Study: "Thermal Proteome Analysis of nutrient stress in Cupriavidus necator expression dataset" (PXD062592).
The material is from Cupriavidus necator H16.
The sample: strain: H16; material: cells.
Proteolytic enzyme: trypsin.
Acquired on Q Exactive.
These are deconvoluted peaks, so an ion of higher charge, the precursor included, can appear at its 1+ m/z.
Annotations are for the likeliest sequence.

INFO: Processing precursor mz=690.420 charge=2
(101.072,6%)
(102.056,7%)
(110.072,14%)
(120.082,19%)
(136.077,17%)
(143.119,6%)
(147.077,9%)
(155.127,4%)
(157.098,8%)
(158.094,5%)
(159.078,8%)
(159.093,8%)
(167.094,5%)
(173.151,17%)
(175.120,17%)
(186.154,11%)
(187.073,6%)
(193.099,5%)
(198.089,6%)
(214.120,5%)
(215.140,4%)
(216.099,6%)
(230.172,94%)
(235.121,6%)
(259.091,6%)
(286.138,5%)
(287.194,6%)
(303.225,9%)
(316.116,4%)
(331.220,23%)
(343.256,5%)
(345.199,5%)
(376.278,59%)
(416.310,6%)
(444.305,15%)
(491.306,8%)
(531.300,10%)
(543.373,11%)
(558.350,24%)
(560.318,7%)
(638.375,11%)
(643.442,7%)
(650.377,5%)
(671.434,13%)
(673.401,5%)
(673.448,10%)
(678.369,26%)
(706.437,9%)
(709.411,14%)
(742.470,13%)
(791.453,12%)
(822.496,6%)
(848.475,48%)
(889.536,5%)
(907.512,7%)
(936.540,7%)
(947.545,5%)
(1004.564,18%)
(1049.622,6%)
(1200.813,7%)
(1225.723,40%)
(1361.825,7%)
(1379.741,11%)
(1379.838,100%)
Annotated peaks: 120.082 (imm(F)), 230.172 (cleaved tag), 303.225 (a_1), 331.220 (b_1), 376.278 (y_1), 416.310 (a_2), 444.305 (b_2), 491.306 (y_2), 558.350 (b_3), 638.375 (y_3), 643.442 (a_4), 671.434 (b_4), 709.411 (y_4), 742.470 (b_5), 822.496 (y_5), 889.536 (b_6), 936.540 (y_6), 1004.564 (b_7), 1049.622 (y_7), 1379.838 (parent)
Possible identities:
1. (+229.16)-TLNLAFDK(+229.16) 99%
Molecular formula: C58[13C]8H108N12[15N]2O17
Monoisotopic mass: 1378.8226 Da
Cleavages seen: 7 of 7
Source protein: Bifunctional purine biosynthesis protein PurH (purH, Q0KEC0)
Residues: 209-216
Species: Cupriavidus necator
Precursor neutral mass: 1378.825 Da